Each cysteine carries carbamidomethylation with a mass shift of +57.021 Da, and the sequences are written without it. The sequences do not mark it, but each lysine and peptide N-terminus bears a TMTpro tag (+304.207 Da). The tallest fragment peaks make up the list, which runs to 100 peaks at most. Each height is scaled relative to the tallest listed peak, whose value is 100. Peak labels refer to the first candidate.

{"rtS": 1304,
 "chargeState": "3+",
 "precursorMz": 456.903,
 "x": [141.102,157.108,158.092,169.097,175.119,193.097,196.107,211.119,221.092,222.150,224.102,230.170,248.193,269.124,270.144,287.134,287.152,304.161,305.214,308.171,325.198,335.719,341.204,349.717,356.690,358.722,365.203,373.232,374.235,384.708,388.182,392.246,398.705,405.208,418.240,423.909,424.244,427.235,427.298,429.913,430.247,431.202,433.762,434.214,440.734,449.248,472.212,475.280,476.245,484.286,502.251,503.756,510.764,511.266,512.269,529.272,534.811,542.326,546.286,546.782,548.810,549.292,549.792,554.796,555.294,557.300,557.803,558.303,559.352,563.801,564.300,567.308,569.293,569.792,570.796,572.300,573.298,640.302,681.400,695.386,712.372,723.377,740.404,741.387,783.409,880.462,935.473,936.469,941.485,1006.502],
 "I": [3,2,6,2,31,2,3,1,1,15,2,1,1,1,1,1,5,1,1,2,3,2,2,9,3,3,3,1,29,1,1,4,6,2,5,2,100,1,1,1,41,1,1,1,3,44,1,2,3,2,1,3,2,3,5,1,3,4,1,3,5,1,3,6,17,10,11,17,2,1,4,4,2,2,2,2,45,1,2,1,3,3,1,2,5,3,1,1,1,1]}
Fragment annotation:
| m/z | ion |
|---|---|
| 424.244 | precursor-H3PO4 3+ |
| 573.298 | y5 |
| 449.248 | y8 2+ |
| 175.119 | y1 |
| 349.717 | b4-H3PO4 2+ |
| 398.705 | b4 2+ |
| 158.092 | y1-NH3 |
| 783.409 | y7-NH3 |
| 287.152 | y5 2+ |
| 548.810 | b8-H3PO4 2+ |
| 542.326 | b3-H3PO4 |
| 712.372 | y6-NH3 |
| 325.198 | internal PAR |
| 440.734 | y8-NH3 2+ |
| 141.102 | internal PA-CO |
| 365.203 | y6 2+ |
| 476.245 | y4 |
| 880.462 | y8-NH3 |
| 356.690 | y6-NH3 2+ |
| 169.097 | internal PA |
| 157.108 | y1-H2O |
| 484.286 | b7-H3PO4 2+ |
| 405.208 | y3 |
| 433.762 | b6-H3PO4 2+ |
| 304.161 | y2 |
| 472.212 | b1 |
| 305.214 | whole tag |
| 270.144 | internal PAT |
| 388.182 | y3-NH3 |
| 287.134 | y2-NH3 |
| 640.302 | b3 |
Top candidate: S(ph)PARPATER
ID confidence: 99%
Alternatives: none found
Chemical formula: C48[13C]7H95N16[15N]2O20P; Share of listed intensity explained: 55%; Cleavages seen: 7 of 8; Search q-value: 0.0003; Protein's organism: Homo sapiens; Measured neutral mass: 1367.687 Da; Order not shown by the fragments: P2-A3

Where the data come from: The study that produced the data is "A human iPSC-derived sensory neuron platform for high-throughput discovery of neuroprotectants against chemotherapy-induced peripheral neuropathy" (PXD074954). The sample derives from Homo sapiens. The sample: run type: fraction series; extract: Fe-NTA phosphopeptide enrichment; fraction: 7. Proteolysis was carried out with trypsin. Acquisition details: instrument Orbitrap Ascend, fragmentation HCD.